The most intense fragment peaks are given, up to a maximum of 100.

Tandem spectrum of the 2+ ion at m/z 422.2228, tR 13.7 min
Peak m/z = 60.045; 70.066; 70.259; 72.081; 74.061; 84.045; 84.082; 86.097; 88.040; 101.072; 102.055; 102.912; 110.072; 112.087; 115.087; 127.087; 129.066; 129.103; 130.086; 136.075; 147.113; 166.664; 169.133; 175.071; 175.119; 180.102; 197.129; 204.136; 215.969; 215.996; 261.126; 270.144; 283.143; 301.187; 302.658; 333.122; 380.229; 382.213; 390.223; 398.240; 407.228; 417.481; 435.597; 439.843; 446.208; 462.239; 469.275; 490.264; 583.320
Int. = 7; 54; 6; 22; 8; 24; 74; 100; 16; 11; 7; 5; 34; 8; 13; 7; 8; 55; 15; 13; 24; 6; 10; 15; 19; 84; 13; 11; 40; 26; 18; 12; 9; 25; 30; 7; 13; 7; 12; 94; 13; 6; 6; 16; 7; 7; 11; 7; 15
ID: LM(+15.99)NAPPGK (99%)
Chemical formula: C36H62N10O11S | Theoretical neutral mass: 842.4320 Da | Precursor mass error: -1.2 ppm | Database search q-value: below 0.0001 | Source protein: Mitochondrial substrate solute carrier (A0A068Y893) | Residues: 225-232 | Protein's organism: Echinococcus multilocularis
Fragment annotation:
147.113  y1
204.136  y2
301.187  y3
398.240  y4
469.275  y5
583.320  y6
261.126  b2
446.208  b4
129.103  y1-H2O
130.086  y1-NH3
380.229  y4-H2O
197.129  b2-CH4SO
390.223  prec-CH4SO 2+
283.143  NAP internal
333.122  M(+15.99)NA internal
70.066  imm(P)
84.082  imm(K-NH3)
86.097  imm(L/I)

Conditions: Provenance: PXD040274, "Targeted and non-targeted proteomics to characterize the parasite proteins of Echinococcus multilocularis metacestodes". Source species: Echinococcus multilocularis. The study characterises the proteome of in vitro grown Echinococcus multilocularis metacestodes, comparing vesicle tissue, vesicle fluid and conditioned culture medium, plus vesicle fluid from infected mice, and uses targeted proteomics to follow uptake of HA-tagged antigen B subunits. Conditions of this sample: material: metacestode vesicle tissue; method: nanoLC C18, Q Exactive, data-dependent label-free. Protein digestion was performed with trypsin. Fragmentation was done with HCD.